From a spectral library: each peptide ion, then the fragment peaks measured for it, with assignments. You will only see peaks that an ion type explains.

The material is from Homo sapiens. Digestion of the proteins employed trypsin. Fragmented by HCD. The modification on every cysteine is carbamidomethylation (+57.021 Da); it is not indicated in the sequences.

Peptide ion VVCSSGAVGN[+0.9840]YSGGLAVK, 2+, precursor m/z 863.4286
129.10 28 y1-H2O
130.09 8 y1-NH3
133.04 41 imm(C(cam))
136.08 6 imm(Y)
147.11 22 y1
157.10 4 internal-VG
171.15 34 a2
199.14 22 b2
230.06 5 internal-CS-H2O
246.18 10 y2
248.07 11 internal-CS
260.11 6 internal-VC
315.17 5 internal-SGAV
317.09 10 internal-CSS-H2O
317.22 12 y3
335.10 6 internal-CSS
359.18 31 b3
430.30 5 y4
487.32 4 y5
544.35 10 y6
631.38 20 y7
633.30 5 a7
643.29 4 b7-H2O
661.30 20 b7
760.37 5 b8
794.44 33 y8
909.47 22 y9
966.49 100 y10
1065.56 42 y11
1136.60 12 y12
1193.62 31 y13
1280.65 21 y14
1367.69 22 y15
1527.72 11 y16
Chance of being right: 99%